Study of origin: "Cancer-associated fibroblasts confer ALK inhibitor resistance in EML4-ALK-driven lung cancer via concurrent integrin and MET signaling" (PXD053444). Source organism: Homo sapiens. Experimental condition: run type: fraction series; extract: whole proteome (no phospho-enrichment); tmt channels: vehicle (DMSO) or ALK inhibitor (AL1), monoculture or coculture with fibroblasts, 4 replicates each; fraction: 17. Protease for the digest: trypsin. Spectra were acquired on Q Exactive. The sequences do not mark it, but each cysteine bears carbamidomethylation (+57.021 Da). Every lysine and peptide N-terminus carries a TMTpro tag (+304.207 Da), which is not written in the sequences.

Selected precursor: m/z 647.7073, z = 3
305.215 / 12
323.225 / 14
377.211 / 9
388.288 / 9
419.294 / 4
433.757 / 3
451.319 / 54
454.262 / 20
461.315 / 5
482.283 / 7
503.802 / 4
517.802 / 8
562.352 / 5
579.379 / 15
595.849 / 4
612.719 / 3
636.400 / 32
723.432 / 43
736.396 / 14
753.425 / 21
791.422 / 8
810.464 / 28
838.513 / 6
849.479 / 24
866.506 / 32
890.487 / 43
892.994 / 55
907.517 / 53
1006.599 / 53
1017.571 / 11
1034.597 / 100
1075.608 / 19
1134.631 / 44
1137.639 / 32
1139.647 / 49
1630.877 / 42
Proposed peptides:
1. RYELPAPSSGQK, 99%
Monoisotopic mass: 1940.0977 Da | Precursor error: +1.2 ppm | Share of listed intensity explained: 70% | Bond coverage: 10 of 11 | Organism: Homo sapiens | Precursor neutral mass: 1940.100 Da
Ion assignments: 305.215 intact tag | 377.211 b3++ | 433.757 b4++ | 451.319 y1 | 454.262 y6++ | 461.315 b1 | 482.283 b5++ | 517.802 b6++ | 562.352 y2-NH3 | 579.379 y2 | 636.400 y3 | 723.432 y4 | 736.396 b3-NH3 | 753.425 b3 | 810.464 y5 | 838.513 a4 | 849.479 b4-NH3 | 866.506 b4 | 890.487 y6-NH3 | 907.517 y6 | 1006.599 a6 | 1017.571 b6-NH3 | 1034.597 b6 | 1075.608 y8